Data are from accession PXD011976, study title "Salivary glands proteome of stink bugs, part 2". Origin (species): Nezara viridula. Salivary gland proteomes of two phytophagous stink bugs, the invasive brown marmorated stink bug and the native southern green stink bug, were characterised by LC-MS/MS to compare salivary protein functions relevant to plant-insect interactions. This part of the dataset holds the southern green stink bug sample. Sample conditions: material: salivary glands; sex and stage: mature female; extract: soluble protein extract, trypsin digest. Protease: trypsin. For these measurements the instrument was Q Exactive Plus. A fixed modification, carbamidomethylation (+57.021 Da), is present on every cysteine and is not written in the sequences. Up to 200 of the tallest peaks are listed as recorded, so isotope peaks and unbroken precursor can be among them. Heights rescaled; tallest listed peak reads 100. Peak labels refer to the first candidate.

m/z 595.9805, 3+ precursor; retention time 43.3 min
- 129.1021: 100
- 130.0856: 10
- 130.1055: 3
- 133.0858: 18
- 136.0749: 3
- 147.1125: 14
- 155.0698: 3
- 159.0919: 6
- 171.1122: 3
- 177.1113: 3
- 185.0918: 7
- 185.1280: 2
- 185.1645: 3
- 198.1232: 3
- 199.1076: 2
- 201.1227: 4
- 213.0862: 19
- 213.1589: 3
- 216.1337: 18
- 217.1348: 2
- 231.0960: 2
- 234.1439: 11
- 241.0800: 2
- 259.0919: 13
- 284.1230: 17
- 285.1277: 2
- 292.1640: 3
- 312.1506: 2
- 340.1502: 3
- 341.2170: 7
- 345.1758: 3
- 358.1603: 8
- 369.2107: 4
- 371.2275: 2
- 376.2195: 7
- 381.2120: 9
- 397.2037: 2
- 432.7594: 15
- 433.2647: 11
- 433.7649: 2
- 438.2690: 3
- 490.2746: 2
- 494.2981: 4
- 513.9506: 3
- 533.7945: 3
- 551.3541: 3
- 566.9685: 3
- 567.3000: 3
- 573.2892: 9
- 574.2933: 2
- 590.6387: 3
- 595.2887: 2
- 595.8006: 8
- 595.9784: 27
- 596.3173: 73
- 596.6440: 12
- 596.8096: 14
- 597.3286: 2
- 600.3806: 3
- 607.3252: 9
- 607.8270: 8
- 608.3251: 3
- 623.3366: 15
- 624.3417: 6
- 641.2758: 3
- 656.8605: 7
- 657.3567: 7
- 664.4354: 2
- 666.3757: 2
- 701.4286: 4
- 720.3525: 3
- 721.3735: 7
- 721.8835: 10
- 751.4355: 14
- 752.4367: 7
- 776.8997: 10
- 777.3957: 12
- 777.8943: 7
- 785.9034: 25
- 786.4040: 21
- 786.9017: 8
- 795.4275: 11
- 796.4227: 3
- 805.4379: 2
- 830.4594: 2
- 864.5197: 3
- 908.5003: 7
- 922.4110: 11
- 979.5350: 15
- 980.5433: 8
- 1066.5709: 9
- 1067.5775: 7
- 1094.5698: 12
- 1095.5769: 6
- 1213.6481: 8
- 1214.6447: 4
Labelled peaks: y1+ = 147.1125, y2+ = 234.1439, y3+ = 381.2120, y4+ = 494.2981, y5+ = 623.3366, y6+ = 751.4355, y6++ = 376.2195, y7+ = 864.5197, y7++ = 432.7594, y8+ = 979.5350, y8++ = 490.2746, y9+ = 1066.5709, y9++ = 533.7945, y10+ = 1213.6481, y10++ = 607.3252, y11++ = 656.8605, y12++ = 721.3735, y13++ = 785.9034, y14+++ = 566.9685, b2+ = 216.1337, b3+ = 345.1758, b5+ = 573.2892, b6+ = 720.3525, b8+ = 922.4110, b13++ = 776.8997, y1-H2O+ = 129.1021, y1-NH3+ = 130.0856, y13-NH3++ = 777.3957, b2-H2O+ = 198.1232, b2-NH3+ = 199.1076, precursor+++ = 595.9784, EE-CO internal = 231.0960, EE-H2O internal = 241.0800, EE internal = 259.0919, EEV-H2O internal = 340.1502, EEV internal = 358.1603, IKE internal = 371.2275, y1-H2O+ isotope = 130.1055, b2+ isotope = 217.1348, y7++ isotope = 433.2647, y7++ 2nd isotope = 433.7649, y14+++ isotope = 567.3000, b5+ isotope = 574.2933, y10++ isotope = 607.8270, y10++ 2nd isotope = 608.3251, y5+ isotope = 624.3417, y11++ isotope = 657.3567, y6+ isotope = 752.4367, y13-NH3++ isotope = 777.8943, y13++ isotope = 786.4040, y13++ 2nd isotope = 786.9017, y8+ isotope = 980.5433, y9+ isotope = 1067.5775, y10+ isotope = 1214.6447
Leading candidate: SKEEVFSDIKEIFSK [near certain, 99%]
Chemical formula: C81H128N18O27
Share of listed intensity explained: 64%
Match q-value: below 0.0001
Protein's organism: Nezara viridula
Precursor neutral mass: 1784.920 Da
Residues the ladder does not order: none